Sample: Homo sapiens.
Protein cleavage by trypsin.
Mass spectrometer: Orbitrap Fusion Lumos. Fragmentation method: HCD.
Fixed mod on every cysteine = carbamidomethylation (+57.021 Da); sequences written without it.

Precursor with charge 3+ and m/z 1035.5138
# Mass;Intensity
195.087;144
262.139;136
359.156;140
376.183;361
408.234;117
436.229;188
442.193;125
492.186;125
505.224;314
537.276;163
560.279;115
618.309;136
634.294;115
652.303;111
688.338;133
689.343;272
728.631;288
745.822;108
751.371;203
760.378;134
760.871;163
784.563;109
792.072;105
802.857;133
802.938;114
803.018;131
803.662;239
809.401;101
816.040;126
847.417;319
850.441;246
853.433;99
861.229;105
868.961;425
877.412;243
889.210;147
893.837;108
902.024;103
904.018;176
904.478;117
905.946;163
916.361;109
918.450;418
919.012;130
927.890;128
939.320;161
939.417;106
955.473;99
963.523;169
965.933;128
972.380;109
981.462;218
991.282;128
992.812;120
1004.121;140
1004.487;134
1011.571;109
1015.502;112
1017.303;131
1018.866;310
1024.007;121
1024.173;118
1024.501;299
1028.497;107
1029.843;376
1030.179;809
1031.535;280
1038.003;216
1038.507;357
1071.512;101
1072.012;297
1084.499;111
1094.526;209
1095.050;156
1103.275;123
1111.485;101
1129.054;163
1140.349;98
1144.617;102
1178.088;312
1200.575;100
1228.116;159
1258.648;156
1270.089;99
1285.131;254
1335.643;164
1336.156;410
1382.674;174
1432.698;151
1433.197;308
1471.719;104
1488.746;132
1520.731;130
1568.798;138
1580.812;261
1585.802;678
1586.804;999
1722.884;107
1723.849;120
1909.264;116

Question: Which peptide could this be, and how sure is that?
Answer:
* LQGHTDVVISTACHPTENIIASAALENDK - confident

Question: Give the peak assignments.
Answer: 262.139 (y2), 359.156 (y3-NH3), 376.183 (y3), 408.234 (a4), 436.229 (b4), 442.193 (internal PTEN), 505.224 (y4), 537.276 (b5), 618.309 (y5), 634.294 (b6-H2O), 652.303 (b6), 689.343 (y6), 751.371 (b7), 760.378 (y7), 847.417 (y8), 850.441 (b8), 918.450 (y9), 963.523 (b9), 1028.497 (b19-H2O^2), 1029.843 (p-NH3^3), 1030.179 (p-NH3^3+i), 1031.535 (y10), 1071.512 (y20^2), 1144.617 (y11), 1258.648 (y12), 1382.674 (b13), 1471.719 (y14-NH3), 1488.746 (y14), 1585.802 (y15), 1586.804 (y15+i)

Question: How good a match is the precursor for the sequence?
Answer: Compared with the calculated m/z (1035.5154), the error amounts to -1.6 ppm.

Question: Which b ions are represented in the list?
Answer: b4, b5, b6, b7, b8, b9 and b13.

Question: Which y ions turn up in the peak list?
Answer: y2, y3, y4, y5, y6, y7, y8, y9, y10, y11, y12, y14, y15 and y20.